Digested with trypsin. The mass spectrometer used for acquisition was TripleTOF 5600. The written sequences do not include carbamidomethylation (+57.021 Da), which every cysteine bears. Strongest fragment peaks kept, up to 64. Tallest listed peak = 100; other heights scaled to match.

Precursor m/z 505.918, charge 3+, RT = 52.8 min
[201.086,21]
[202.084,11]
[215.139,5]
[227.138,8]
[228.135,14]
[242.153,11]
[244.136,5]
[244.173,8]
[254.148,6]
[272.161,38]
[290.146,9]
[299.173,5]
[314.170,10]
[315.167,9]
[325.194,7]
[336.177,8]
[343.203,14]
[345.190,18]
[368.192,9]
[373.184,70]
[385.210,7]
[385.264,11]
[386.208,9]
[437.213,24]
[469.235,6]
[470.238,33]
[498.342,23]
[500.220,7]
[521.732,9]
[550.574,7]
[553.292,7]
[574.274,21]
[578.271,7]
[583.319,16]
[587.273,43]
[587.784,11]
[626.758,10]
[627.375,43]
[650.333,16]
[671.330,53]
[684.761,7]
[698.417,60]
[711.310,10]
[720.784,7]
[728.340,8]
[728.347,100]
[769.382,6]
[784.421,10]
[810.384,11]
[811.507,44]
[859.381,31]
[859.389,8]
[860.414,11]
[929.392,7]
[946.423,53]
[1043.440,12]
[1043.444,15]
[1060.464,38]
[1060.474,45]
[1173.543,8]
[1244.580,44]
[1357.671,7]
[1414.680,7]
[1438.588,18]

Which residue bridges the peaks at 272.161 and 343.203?
The difference is 71.042, which corresponds to alanine (A), residue mass 71.037.

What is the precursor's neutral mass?
It comes to 1514.732 Da, via (m/z − 1.00728) × 3.

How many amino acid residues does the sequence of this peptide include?
14 residues in total.

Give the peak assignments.
290.146 y2 +DR, 437.213 y3 +F, 574.274 y4 +H, 671.330 y5 +P, 728.347 y6 +G, 859.389 y7 +M, 946.423 y8 +S, 1060.464 y9 +N, 1173.543 y10 +L, 587.273 y10++, 1244.580 y11 +A, 1357.671 y12 +L, 1414.680 y13 +G, 272.161 b3 +TGL, 343.203 b4 +A, 711.310 y6-NH3, 929.392 y8-NH3, 1043.440 y9-NH3, 521.732 y9-H2O++, 578.271 y10-H2O++, 254.148 b3-H2O, 553.292 b6-NH3, 202.084 int. NS, 228.135 int. LN, 299.173 int. ALN, 315.167 int. LNS

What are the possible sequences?
TGLALNSMGPHFDR 0.99

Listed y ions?
y2, y3, y4, y5, y6, y7, y8, y9, y10, y11, y12 and y13.

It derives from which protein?
Collagen type VI alpha 6 chain (A0A8C7NLH4), residues 450 to 463; it is shared, with other genes numbering 5.